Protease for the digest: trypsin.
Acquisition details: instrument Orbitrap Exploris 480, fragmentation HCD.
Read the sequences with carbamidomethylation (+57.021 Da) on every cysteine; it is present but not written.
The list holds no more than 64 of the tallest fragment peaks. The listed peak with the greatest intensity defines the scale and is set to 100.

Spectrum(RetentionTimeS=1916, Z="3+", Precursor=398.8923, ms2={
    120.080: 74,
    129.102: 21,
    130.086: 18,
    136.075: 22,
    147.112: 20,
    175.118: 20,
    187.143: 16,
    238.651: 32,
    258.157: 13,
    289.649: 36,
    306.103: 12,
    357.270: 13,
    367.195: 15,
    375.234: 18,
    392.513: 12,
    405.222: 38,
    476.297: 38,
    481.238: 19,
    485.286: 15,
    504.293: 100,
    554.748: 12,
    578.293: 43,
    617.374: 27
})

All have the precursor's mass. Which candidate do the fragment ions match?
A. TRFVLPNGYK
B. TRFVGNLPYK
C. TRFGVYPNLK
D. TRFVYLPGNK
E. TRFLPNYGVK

Option A.

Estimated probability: 99%
Fragment ions: 147.112 is y1; 367.195 is y3; 481.238 is y4; 578.293 is y5; 289.649 is y5²⁺; 258.157 is b2; 405.222 is b3; 504.293 is b4; 617.374 is b5; 129.102 is y1-H2O; 130.086 is y1-NH3; 476.297 is a4; 120.080 is imm. F; 136.075 is imm. Y